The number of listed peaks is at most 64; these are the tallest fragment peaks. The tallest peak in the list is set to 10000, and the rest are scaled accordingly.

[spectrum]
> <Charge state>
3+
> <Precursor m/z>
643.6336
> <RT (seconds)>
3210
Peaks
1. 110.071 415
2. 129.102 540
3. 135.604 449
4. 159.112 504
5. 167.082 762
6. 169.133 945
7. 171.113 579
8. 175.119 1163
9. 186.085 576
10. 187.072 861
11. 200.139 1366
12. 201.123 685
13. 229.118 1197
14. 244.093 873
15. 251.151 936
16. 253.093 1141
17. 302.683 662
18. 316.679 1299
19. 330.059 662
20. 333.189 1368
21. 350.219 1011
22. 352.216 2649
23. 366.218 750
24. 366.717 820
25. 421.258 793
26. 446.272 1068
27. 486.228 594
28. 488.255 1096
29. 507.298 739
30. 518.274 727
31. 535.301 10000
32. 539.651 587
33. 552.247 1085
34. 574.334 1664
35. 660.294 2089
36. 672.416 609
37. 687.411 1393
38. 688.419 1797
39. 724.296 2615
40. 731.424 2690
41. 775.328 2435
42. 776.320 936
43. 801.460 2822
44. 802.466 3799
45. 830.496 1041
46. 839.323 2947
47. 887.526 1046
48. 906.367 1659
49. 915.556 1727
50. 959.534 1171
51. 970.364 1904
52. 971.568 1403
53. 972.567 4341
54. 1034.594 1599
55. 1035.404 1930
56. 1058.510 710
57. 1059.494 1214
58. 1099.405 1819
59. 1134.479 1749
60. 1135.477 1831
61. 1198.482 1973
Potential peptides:
#1 IHVANPVVEMDGDEM(+15.99)TR (confident, 99%)
Monoisotopic mass: 1927.8768 Da
Precursor mass error: +1.1 ppm
Explained intensity: 50%
Bonds covered: 12 of 16
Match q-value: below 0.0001
Source protein: isocitrate dehydrogenase (NADP(+)) (TGME49_313140, S8EUA8)
Location: 176-192
Fragment matches:
175.12: y1
552.25: y4
724.30: y6
839.32: y7
970.36: y8
1099.41: y9
1198.48: y10
251.15: b2
350.22: b3
421.26: b4
535.30: b5
316.68: b6^2
731.42: b7
366.22: b7^2
830.50: b8
959.53: b9
660.29: y6-CH4SO
775.33: y7-CH4SO
906.37: y8-CH4SO
1035.40: y9-CH4SO
1134.48: y10-CH4SO
518.27: b5-NH3
110.07: immonium H
1135.48: y10-CH4SO+i
Likely interfering peptide: AGGEGLNLQIASR/2 at m/z 643.35, with y3 333.19, y4 446.27, y5 574.33, y7 801.46, y9 971.57

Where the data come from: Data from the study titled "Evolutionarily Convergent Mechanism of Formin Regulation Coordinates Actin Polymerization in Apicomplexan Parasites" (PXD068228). Derived from Toxoplasma gondii ME49. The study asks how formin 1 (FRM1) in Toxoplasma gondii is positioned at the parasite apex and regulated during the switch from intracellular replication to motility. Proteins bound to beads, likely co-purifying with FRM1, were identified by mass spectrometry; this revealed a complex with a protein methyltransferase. Recorded for this sample: strain: ME49; extract: in-gel tryptic digest. Proteins were proteolysed with trypsin. Instrument = Orbitrap Eclipse.